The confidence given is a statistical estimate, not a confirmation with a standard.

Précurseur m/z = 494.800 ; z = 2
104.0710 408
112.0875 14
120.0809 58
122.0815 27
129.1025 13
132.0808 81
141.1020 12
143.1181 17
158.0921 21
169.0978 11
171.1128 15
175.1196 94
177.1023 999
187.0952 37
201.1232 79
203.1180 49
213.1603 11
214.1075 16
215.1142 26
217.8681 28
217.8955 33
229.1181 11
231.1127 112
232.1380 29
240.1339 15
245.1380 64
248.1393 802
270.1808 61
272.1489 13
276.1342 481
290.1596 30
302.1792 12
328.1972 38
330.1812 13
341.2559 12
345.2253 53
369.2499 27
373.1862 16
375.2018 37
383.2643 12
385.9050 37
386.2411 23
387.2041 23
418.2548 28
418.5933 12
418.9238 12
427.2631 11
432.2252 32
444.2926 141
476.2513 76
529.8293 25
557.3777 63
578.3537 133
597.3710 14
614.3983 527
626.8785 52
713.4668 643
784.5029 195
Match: [Carbamidomethyl]-FAVGIVIGR
Confidence: fairly confident, 85%
Modifications: carbamidomethylation on the N-terminus
Chemical formula: C46H77N13O11
Theoretical neutral mass: 987.5866 Da
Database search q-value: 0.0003
Fragment assignments: 112.0875 (Imm-R-NH3), 120.0809 (Imm-F), 143.1181 (internal AV-CO), 158.0921 (y1-NH3), 171.1128 (internal AV), 175.1196 (y1), 177.1023 (a1), 213.1603 (internal IV), 215.1142 (y2-NH3), 232.1380 (y2), 248.1393 (a2), 270.1808 (internal VGI), 276.1342 (b2), 328.1972 (y3-NH3), 345.2253 (y3), 369.2499 (internal VGIV), 375.2018 (b3), 383.2643 (internal GIVI), 427.2631 (y4-NH3), 432.2252 (b4), 444.2926 (y4), 557.3777 (y5), 597.3710 (y6-NH3), 614.3983 (y6), 713.4668 (y7), 784.5029 (y8)

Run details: The sample is from Homo sapiens. The sample: material: CD4+ T helper cells (TH0 culture); treatment: UV crosslinking; extract: oligo-dT RNA interactome capture eluate, RNase treated. Protease: trypsin. For these measurements the instrument was Q Exactive HF and fragmentation was done by HCD.